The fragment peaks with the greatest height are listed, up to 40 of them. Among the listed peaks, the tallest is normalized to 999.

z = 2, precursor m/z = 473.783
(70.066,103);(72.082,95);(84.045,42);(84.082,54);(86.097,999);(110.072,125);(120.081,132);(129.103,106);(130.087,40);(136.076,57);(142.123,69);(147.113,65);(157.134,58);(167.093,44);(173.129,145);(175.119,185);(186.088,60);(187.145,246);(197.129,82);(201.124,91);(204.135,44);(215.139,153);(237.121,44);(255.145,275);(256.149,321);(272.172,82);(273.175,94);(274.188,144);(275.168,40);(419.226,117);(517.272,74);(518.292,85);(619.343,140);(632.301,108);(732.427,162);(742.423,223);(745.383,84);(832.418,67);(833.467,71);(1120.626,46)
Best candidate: ITLTVGSAGK
Est. probability: 99%
Modified residues: none
Matched intensity: 52%
Bonds covered: 7 of 9
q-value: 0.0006
Protein: Aminotransferase class I/classII large domain-containing protein (SMACR_04085, A0A8S8ZGY7)
Location: 283-292
Taxon: Sordaria macrospora
Residues the ladder does not order: G6-A8
Fragment assignments: [(72.082, "V immonium"), (84.082, "K-NH3 immonium"), (86.097, "L/I immonium"), (129.103, "y(1)-H2O"), (130.087, "y(1)-NH3"), (147.113, "y(1)"), (173.129, "int(TV-CO)"), (187.145, "a(2)"), (197.129, "b(2)-H2O"), (201.124, "int(TV)"), (204.135, "y(2)"), (215.139, "b(2)"), (419.226, "y(5)"), (518.292, "y(6)"), (619.343, "y(7)"), (732.427, "y(8)"), (833.467, "y(9)")]

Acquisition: The specimen is from Sordaria macrospora. The sample: material: mycelium; medium: Sordaria Westergaard's medium with 50 nM biotin and 40 mg/L arginine; time: 4 days growth; treatment: biotin boost 10 µM, 30 min; extract: biotin affinity purification (Strep-Tactin). Protein cleavage by trypsin. Acquisition instrument: Q Exactive HF. These are deconvoluted peaks, so an ion of higher charge, the precursor included, can appear at its 1+ m/z.